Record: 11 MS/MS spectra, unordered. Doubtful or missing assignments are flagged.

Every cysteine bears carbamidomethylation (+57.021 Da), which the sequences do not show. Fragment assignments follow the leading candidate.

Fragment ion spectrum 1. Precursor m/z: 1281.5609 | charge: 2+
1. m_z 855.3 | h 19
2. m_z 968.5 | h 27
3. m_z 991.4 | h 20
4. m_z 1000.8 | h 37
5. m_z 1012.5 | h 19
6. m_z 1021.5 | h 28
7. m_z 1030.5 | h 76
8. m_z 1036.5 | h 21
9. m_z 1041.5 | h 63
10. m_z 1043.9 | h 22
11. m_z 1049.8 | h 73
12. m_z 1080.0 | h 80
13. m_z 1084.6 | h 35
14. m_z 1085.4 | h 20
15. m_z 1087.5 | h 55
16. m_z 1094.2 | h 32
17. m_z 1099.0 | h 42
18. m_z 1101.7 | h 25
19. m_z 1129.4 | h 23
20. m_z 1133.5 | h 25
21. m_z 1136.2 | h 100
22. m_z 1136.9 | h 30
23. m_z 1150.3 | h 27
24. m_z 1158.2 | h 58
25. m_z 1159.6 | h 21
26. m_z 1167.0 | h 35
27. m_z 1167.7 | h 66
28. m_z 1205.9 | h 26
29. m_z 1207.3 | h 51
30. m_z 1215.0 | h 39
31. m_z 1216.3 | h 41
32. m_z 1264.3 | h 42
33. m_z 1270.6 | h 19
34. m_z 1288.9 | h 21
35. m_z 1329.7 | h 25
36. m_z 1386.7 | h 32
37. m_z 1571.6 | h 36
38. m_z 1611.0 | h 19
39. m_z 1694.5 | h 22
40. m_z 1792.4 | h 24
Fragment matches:
991.4,y8
1329.7,y11 +PLK
1386.7,y12 +G
1136.2,y20 2+
1571.6,b14
1099.0,b19 2+
1021.5,y9-H3PO4
1030.5,y19-H3PO4 2+
1087.5,b9-H2O
1159.6,b10-NH3
1000.8,b18-H3PO4 2+
1167.0,b21-H3PO4 2+
1049.8,b19-H3PO4 2+ or b18 2+
Peptide call: YQLPDETEEAGPLKS[Phospho]EDDVSFL [fair]; else YQLPDETEEAGPLKSEDDVS[Phospho]FL [speculative]
Positional isomers that this scan does not fully resolve.

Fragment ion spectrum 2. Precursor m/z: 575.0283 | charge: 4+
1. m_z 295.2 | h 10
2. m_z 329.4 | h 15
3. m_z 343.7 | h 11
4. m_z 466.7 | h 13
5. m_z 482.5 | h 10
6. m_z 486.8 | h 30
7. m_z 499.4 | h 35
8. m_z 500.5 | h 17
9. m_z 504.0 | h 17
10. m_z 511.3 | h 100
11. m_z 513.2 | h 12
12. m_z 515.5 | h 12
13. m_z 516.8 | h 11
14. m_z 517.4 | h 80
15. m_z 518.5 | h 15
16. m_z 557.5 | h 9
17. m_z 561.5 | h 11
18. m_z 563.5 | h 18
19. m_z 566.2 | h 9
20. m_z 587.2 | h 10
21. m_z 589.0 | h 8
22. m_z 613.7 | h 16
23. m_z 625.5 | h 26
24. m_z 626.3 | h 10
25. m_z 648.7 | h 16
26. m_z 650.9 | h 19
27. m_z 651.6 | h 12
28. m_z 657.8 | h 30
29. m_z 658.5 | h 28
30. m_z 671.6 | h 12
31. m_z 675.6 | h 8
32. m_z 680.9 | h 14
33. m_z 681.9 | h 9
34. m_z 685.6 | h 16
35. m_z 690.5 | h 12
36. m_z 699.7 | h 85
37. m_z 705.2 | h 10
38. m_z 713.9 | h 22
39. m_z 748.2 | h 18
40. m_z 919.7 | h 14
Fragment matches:
329.4,y7 2+
650.9,y13 2+
699.7,y14 2+ +P
748.2,y15 2+ +P
587.2,y17 3+ +PS[Phospho]
499.4,b9 2+
705.2,b7-H3PO4
Peptide call: AS[Phospho]SRGPS[Phospho]PPHRPPVGPSAVGVK [tentative]; else ASS[Phospho]RGPS[Phospho]PPHRPPVGPSAVGVK [speculative]; else AS[Phospho]S[Phospho]RGPSPPHRPPVGPSAVGVK [speculative]
Positional isomers that this scan does not fully resolve.

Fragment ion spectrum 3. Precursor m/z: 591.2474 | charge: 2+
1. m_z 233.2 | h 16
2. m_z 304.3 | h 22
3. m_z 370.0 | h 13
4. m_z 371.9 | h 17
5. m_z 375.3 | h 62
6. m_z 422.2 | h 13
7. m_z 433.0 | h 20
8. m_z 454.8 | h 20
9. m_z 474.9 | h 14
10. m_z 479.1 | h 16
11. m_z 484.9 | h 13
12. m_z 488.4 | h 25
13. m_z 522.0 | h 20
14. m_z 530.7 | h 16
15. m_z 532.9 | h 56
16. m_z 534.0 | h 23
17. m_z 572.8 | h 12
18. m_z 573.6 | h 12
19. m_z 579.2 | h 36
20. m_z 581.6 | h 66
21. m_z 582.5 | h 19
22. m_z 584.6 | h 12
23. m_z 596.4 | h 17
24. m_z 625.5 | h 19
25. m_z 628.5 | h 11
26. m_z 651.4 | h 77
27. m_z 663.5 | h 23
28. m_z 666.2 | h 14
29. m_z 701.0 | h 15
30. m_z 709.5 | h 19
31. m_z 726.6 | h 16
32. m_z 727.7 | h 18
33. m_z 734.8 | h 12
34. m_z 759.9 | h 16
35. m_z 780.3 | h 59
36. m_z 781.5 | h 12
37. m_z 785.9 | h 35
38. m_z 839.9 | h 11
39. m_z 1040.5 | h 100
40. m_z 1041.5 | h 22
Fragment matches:
304.3,y2 +ER
375.3,y3 +A
488.4,y4 +I
651.4,y5 +Y
780.3,y6 +E
596.4,b5-H3PO4
Peptide call: AS[Phospho]YEYIAER [firm]
Share of listed intensity explained: 26%; Cleavages seen: 5 of 8; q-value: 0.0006

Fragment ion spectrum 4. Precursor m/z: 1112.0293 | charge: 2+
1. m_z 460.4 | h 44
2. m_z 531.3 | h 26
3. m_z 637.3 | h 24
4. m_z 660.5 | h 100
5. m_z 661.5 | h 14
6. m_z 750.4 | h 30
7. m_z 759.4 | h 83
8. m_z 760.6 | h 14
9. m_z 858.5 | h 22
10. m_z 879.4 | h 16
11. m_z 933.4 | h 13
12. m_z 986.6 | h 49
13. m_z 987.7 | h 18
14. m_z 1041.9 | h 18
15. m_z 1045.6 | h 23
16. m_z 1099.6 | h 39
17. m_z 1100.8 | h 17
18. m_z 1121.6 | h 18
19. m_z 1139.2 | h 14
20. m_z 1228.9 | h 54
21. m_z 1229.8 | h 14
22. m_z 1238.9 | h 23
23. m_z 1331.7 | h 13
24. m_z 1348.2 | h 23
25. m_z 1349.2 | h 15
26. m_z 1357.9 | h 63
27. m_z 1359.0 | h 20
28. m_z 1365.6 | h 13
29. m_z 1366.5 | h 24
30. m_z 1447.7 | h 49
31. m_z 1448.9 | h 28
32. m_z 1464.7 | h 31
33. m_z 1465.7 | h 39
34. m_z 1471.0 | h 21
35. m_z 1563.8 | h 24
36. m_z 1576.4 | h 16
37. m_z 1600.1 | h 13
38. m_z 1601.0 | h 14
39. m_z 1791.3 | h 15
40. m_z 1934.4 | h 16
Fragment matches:
460.4,y4
531.3,y5 +A
660.5,y6 +E
759.4,y7 +V
858.5,y8 +V
986.6,y9 +Q
1099.6,y10 +L
1228.9,y11 +E
1357.9,y12 +E
1471.0,y13 +L
1600.1,y14 +E
1365.6,b11
1464.7,b12 +V
1563.8,b13 +V
1447.7,b12-NH3
1465.7,b13-H3PO4
661.5,y6 iso1
987.7,y9 iso1
1100.8,y10 iso1
1229.8,y11 iso1
1359.0,y12 iso1
1448.9,b12-NH3 iso1
1601.0,y14 iso1
Peptide call: S[Phospho]SLQQELEELQVVEADVAR [fair]; else SS[Phospho]LQQELEELQVVEADVAR [speculative]
Positional isomers that this scan does not fully resolve.

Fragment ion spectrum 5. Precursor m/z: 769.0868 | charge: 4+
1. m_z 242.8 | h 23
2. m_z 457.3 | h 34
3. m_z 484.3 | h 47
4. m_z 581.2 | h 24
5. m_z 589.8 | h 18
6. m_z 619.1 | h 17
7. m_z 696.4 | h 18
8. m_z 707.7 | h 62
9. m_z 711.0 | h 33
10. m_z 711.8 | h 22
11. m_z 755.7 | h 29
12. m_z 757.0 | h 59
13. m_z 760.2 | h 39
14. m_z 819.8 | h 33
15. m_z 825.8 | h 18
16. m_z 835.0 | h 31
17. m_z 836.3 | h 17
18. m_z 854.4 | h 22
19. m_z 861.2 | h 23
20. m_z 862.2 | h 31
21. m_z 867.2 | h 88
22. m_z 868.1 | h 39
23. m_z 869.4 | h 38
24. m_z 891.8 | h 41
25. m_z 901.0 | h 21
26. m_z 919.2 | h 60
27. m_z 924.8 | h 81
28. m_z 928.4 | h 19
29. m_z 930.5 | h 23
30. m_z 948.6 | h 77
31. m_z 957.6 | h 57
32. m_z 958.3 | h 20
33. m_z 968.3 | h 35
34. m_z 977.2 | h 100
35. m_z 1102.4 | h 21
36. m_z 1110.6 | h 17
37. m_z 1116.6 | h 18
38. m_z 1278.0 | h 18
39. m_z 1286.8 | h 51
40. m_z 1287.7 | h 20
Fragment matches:
484.3,y4
242.8,y4 2+
757.0,y13 2+
869.4,y15 2+ +PQ
948.6,y17 2+ +GT
977.2,y18 2+ +G
1110.6,y21 2+ +PAV
457.3,b5
696.4,b8 +PAA
854.4,b10 +GT
589.8,b14 2+
928.4,y18-H3PO4 2+
836.3,b10-H2O
957.6,b22-H3PO4 2+
1286.8,b27-H2O 2+
Peptide call: GQVATPAAGTPAVGGTPQPGS[Phospho]EEGS[Phospho]PQPPDR [good]
Share of listed intensity explained: 41%; Cleavages seen: 8 of 30; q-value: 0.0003

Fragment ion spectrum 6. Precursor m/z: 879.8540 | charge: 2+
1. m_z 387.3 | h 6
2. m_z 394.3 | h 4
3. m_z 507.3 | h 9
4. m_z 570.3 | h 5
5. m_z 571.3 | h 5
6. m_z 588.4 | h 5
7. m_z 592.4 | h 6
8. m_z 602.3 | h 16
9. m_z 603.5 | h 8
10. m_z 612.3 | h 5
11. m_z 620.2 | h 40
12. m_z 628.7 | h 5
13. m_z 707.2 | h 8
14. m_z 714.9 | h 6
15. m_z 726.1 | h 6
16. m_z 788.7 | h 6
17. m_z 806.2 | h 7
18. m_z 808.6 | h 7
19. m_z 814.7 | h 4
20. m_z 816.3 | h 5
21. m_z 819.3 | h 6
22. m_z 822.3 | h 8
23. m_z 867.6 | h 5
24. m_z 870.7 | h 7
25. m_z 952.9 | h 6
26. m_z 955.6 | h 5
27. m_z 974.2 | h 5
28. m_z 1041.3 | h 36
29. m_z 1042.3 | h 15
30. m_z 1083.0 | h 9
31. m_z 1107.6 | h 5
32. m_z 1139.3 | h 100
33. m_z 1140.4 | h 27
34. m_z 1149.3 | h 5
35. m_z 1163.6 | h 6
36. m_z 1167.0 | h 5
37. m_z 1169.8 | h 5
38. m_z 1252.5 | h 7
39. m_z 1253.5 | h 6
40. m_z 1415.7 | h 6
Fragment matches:
387.3,y3 +PDR
1139.3,y9
570.3,y9 2+
1252.5,y10 +L
1415.7,y11 +Y
507.3,b4
620.2,b5 +L
1041.3,y9-H3PO4
602.3,b5-H2O
592.4,a5
1163.6,a10
603.5,b5-H2O iso1
1140.4,y9 iso1
1253.5,y10 iso1
Peptide call: LTEYLPSGYS[Phospho]T[Phospho]PDR [speculative]; else LTEYLPS[Phospho]GYST[Phospho]PDR [speculative]; else LTEYLPSGY[Phospho]ST[Phospho]PDR [speculative]; else LTEYLPS[Phospho]GYS[Phospho]TPDR [speculative]
Positional isomers that this scan does not fully resolve.

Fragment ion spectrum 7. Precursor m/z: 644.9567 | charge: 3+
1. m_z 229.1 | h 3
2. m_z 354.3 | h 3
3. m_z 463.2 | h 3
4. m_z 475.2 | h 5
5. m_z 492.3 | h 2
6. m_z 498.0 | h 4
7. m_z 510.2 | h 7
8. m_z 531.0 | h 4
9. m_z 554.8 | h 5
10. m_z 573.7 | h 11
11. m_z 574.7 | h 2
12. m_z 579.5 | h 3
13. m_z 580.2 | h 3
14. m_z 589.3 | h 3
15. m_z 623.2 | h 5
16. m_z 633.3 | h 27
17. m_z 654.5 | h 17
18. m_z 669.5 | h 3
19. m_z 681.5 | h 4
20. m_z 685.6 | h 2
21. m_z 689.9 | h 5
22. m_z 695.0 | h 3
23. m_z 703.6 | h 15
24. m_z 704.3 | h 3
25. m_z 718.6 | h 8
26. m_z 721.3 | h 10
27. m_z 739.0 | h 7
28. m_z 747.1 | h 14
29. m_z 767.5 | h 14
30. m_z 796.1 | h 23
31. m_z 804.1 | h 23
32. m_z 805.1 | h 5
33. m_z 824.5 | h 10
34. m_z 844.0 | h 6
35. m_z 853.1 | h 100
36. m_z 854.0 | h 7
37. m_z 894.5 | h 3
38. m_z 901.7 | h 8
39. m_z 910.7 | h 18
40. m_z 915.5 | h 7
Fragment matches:
703.6,y11 2+
767.5,y13 2+ +GA
796.1,y14 2+ +G
824.5,y15 2+ +G
853.1,y16 2+ +G
910.7,y17 2+ +D
654.5,y11-H3PO4 2+
689.9,y12-H3PO4 2+
718.6,y13-H3PO4 2+
747.1,y14-H3PO4 2+
804.1,y16-H3PO4 2+
510.2,b7-H2O
573.7,b12-H2O 2+
Peptide call: LDGGGGALSLS[Phospho]RENS[Phospho]LAR [tentative]; else LDGGGGALS[Phospho]LSRENS[Phospho]LAR [tentative]
Positional isomers that this scan does not fully resolve.

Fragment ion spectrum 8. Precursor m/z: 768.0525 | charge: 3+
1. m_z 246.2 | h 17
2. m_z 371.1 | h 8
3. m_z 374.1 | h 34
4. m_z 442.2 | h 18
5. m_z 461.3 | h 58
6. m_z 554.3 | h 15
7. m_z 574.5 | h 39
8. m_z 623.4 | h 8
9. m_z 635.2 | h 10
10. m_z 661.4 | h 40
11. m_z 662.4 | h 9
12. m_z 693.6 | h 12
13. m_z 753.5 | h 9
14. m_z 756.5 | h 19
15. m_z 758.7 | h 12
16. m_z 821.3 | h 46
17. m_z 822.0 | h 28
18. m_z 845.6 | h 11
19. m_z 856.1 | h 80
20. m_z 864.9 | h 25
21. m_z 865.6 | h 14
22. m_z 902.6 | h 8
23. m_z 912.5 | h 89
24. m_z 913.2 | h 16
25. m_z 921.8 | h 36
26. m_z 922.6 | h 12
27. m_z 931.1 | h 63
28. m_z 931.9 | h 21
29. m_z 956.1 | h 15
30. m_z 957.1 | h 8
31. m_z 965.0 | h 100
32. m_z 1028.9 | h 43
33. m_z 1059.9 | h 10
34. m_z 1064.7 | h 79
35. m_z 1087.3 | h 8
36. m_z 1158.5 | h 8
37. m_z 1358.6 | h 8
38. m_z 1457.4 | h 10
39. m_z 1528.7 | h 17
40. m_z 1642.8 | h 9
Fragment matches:
246.2,y2 +AR
374.1,y3 +Q
461.3,y4 +S
574.5,y5 +L
661.4,y6 +S
845.6,y8 +AL
931.1,y18 2+
371.1,b4
442.2,b5 +A
1358.6,b14
1528.7,b16 +VA
821.3,b17 2+ +L
864.9,b18 2+ +S
921.8,b19 2+ +L
965.0,b20 2+ +S
1028.9,b21 2+ +Q
1064.7,b22 2+ +A
856.1,b18-H2O 2+
912.5,b19-H2O 2+
956.1,b20-H2O 2+
756.5,y7-H2O or y15-H3PO4 2+
662.4,y6 iso1
Peptide call: AAVEAPPGALQS[Phospho]ADVALSLSQAR [firm]
Share of listed intensity explained: 80%; Cleavages seen: 11 of 22; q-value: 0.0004

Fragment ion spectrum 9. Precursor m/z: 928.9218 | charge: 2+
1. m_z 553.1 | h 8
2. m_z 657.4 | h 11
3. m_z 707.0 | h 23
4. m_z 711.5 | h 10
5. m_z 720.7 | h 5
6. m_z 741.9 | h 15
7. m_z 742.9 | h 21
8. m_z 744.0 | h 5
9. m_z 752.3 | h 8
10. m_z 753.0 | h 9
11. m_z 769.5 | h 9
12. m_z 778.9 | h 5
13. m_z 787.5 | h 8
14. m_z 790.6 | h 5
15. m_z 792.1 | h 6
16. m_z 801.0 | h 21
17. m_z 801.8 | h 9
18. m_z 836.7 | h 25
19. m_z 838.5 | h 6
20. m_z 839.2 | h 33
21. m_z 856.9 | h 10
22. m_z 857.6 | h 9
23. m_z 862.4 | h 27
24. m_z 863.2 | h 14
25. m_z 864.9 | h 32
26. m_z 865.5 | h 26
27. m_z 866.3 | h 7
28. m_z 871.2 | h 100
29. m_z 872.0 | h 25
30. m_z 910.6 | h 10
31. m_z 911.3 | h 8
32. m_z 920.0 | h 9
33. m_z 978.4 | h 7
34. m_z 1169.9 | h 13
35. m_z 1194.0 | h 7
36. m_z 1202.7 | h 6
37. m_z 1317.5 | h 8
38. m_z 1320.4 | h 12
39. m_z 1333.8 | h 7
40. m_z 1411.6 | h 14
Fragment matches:
978.4,y8
801.0,y14 2+
836.7,y15 2+ +A
1333.8,b13
792.1,y14-H2O 2+
787.5,y15-H3PO4 2+
862.4,b9-NH3
752.3,y13 2+ or y14-H3PO4 2+
920.0,precursor-H2O 2+
Peptide call: NAAPIAGM[Oxidation]HFYGSS[Phospho]LPK [tentative]; else NAAPIAGM[Oxidation]HFYGS[Phospho]SLPK [speculative]
Positional isomers that this scan does not fully resolve.

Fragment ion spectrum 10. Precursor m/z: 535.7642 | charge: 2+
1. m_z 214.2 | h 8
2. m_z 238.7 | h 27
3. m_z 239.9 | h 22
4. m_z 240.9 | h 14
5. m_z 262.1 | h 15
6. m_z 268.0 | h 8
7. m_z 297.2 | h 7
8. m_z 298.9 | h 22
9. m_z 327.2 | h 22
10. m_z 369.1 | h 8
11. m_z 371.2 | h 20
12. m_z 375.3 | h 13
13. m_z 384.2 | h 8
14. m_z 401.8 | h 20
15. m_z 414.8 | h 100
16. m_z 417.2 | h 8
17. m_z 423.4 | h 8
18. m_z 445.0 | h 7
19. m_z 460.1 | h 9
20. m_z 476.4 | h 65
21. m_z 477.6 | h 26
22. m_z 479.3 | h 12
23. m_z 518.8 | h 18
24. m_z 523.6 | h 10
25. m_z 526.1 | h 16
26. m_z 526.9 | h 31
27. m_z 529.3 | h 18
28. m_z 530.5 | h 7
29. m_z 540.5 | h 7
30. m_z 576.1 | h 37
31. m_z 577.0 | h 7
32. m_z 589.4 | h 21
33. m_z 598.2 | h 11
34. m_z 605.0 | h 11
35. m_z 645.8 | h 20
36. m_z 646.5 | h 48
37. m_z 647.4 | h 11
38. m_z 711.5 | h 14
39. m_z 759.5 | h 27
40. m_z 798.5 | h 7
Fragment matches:
262.1,y2 +SR
375.3,y3 +L
476.4,y4 +T
589.4,y5 +L
646.5,y6 +G
759.5,y7 +L
414.8,y8-H3PO4 2+
214.2,b3-H3PO4
327.2,b4-H3PO4
384.2,b5-H3PO4
598.2,b7-H3PO4
711.5,b8-H3PO4
798.5,b9-H3PO4
526.9,precursor-H2O 2+
647.4,y6 iso1
Peptide call: SGS[Phospho]LGLTLSR [fair]; else S[Phospho]GSLGLTLSR [speculative]
Positional isomers that this scan does not fully resolve.

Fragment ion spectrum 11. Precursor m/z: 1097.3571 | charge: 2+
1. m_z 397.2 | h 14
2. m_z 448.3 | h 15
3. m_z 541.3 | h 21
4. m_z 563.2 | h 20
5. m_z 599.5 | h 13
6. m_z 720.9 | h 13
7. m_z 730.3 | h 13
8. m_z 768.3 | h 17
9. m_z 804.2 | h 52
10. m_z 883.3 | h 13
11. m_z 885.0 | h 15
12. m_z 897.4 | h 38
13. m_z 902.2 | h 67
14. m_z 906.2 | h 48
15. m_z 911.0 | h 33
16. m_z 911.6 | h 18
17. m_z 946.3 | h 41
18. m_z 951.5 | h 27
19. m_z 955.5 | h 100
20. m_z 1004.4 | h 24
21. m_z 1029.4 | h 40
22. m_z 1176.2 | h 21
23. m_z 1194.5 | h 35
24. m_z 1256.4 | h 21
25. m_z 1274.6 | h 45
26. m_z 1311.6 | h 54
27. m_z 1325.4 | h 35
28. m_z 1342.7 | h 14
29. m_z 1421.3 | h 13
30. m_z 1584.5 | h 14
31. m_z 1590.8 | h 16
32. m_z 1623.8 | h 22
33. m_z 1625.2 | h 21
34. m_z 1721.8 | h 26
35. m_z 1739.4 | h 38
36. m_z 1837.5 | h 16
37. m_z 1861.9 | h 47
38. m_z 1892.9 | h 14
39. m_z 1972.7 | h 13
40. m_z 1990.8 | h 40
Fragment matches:
448.3,y4
563.2,y5 +D
730.3,y6 +S[Phospho]
902.2,y8 +GD
1311.6,y11 +DM[Oxidation]F
720.9,y12 2+ +E
1837.5,y15 +DS[Phospho]D
1004.4,y17 2+ +AV
883.3,b8
1861.9,b16
1990.8,b17 +E
951.5,y9-H3PO4
1342.7,y12-H3PO4
1739.4,y15-H3PO4
955.5,y17-H3PO4 2+
541.3,b6-H3PO4
1194.5,b11-H3PO4
1274.6,b11-H2O
1892.9,b17-H3PO4
1972.7,b17-H2O
Peptide call: SVAVDS[Phospho]DEDM[Oxidation]FGDS[Phospho]DDEGK [firm]
Share of listed intensity explained: 55%; Cleavages seen: 10 of 18; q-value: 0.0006

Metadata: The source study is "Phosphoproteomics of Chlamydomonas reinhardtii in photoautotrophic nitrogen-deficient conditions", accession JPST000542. Phosphopeptide-enriched digests of Chlamydomonas cells analysed by LC-MS/MS on an LTQ Orbitrap. Protein cleavage by trypsin. Analysis was carried out on LTQ Orbitrap. Fragment tolerance: 0.5 m/z.